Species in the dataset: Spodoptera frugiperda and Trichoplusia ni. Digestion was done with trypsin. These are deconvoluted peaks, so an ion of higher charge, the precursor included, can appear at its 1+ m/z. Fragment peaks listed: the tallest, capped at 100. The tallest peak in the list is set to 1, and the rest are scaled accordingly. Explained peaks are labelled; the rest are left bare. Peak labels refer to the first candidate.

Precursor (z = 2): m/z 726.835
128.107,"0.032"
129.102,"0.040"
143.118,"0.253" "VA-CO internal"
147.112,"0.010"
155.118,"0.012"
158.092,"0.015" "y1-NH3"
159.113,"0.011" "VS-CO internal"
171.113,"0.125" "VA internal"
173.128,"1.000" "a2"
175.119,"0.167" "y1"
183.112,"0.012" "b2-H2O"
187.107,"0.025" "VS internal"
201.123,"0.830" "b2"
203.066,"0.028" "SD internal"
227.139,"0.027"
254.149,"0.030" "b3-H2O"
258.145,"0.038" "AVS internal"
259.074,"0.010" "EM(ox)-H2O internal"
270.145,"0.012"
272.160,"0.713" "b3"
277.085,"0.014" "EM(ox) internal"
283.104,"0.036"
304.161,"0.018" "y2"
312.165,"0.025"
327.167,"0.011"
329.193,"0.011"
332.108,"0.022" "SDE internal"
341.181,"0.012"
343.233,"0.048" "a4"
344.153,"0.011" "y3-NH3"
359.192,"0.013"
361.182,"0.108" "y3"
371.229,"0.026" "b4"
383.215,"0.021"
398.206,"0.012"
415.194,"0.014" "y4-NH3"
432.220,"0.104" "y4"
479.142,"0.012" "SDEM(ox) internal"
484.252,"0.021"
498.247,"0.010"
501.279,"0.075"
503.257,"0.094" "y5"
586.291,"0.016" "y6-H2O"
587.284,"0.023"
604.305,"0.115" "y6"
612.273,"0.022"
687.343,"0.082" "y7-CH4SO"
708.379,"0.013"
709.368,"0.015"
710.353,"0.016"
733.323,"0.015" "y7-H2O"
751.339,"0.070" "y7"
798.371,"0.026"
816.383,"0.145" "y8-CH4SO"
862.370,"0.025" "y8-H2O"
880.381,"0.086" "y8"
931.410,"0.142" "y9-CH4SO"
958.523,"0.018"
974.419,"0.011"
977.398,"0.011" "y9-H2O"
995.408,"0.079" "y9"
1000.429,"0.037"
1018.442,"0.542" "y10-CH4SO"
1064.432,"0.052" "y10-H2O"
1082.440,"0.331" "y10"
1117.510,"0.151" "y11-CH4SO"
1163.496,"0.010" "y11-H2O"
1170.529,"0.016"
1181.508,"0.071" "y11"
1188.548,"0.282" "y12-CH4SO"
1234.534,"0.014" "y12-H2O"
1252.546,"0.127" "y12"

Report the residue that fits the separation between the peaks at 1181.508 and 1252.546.
A difference of 71.038 is observed; it matches alanine (A), residue mass 71.037.

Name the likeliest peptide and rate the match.
TVAVSDEM(ox)TAAGER
Chance of being right: 0.99
Other contenders: nothing close

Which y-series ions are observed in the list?
y1, y2, y3, y4, y5, y6, y7, y8, y9, y10, y11 and y12.

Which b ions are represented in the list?
b2, b3 and b4.

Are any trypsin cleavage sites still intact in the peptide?
The peptide contains none.

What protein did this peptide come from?
Pyruvate carboxylase (LOC118267677, A0A9R0DMK4, Spodoptera frugiperda), residues 1082 to 1095 (shared; other genes: 1).